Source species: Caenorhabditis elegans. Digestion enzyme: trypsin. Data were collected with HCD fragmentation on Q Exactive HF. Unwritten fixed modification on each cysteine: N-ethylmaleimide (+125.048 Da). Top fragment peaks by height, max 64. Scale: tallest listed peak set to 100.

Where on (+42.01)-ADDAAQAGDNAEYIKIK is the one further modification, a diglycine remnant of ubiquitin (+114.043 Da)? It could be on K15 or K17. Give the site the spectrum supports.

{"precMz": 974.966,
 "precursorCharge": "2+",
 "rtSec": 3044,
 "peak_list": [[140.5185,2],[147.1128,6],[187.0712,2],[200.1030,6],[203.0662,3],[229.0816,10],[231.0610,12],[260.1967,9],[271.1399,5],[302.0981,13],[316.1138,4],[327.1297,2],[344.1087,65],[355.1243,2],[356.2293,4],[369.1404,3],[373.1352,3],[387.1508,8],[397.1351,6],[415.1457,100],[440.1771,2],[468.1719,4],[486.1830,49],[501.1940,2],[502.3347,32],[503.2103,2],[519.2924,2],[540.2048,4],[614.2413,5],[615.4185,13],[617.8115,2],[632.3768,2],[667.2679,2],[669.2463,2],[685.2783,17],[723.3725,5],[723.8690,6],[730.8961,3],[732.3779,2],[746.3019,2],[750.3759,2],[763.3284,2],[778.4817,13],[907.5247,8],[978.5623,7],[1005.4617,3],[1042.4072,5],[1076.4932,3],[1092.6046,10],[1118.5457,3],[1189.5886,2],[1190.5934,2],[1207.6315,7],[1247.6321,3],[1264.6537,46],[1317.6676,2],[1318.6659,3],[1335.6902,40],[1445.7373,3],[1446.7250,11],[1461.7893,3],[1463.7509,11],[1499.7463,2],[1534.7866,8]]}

Site assignment: K15 ((+42.01)-ADDAAQAGDNAEYIK(+114.04)IK). Take y1 at 147.1128 and y2 at 260.1967: this evidence fits K15 and not K17.

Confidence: 0.99
Ion assignments: 147.1128 y1, 187.0712 int. DA, 200.1030 int. AQ, 203.0662 int. DD-28, 229.0816 b2, 231.0610 int. DD, 260.1967 y2, 271.1399 int. AAQ, 302.0981 int. DDA, 316.1138 a3, 344.1087 b3, 356.2293 int. IK(+114.04), 373.1352 int. DDAA, 387.1508 a4, 397.1351 b4-18, 415.1457 b4, 468.1719 b5-18, 486.1830 b5, 502.3347 y3, 519.2924 int. YIK(+114.04), 614.2413 b6, 615.4185 y4, 632.3768 int. YIK(+114.04)I, 667.2679 b7-18, 685.2783 b7, 723.3725 y12-18^2, 723.8690 y12-17^2, 732.3779 y12^2, 778.4817 y5, 907.5247 y6, 978.5623 y7, 1042.4072 b11, 1092.6046 y8, 1207.6315 y9, 1247.6321 y10-17, 1264.6537 y10, 1317.6676 y11-18, 1318.6659 y11-17, 1335.6902 y11, 1445.7373 y12-18, 1446.7250 y12-17, 1463.7509 y12, 1534.7866 y13